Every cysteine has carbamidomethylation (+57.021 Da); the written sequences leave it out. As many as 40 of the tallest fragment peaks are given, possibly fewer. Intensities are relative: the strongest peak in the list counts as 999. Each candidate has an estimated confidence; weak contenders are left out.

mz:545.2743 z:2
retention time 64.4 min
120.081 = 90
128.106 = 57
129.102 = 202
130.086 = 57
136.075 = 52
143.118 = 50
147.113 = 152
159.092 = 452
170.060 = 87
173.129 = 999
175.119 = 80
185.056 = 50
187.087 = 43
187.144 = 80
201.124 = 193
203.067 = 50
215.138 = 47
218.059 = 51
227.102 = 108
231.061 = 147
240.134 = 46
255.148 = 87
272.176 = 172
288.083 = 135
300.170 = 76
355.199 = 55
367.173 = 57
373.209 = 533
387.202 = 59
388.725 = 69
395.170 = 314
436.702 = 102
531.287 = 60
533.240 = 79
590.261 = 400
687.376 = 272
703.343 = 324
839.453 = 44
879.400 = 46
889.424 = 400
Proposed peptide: TVWLGCPEK (secure)
Modified residues: only the fixed ones | Formula: C49H76N12O14S | Mass error: +1.4 ppm | Organism: Homo sapiens | Measured neutral mass: 1088.534 Da
Fragment ions: 129.102 [y1-H2O] | 130.086 [y1-NH3] | 147.113 [y1] | 159.092 [immonium W] | 173.129 [a2] | 201.124 [b2] | 218.059 [internal GC] | 227.102 [internal PE] | 272.176 [internal WL-CO] | 300.170 [internal WL] | 355.199 [y3-H2O] | 373.209 [y3] | 387.202 [b3] | 436.702 [y7-NH3++] | 533.240 [y4] | 590.261 [y5] | 703.343 [y6] | 889.424 [y7]

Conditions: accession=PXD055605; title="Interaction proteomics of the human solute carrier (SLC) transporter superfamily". Species: Homo sapiens. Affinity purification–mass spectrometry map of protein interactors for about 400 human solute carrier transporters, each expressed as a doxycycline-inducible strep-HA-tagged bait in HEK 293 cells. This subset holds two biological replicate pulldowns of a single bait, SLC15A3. Conditions of this sample: strain: HEK 293 Jump In T-REx; material: cells; genotype: overexpression of strep-HA-tagged SLC15A3; treatment: doxycycline induction; dose: 1 µg/mL doxycycline; time: 24 h induction; medium: high-glucose DMEM with 10% FBS; extract: StrepTactin affinity purification. Protein cleavage by trypsin. The peptide ions were fragmented by HCD; the mass spectrometer was Q Exactive.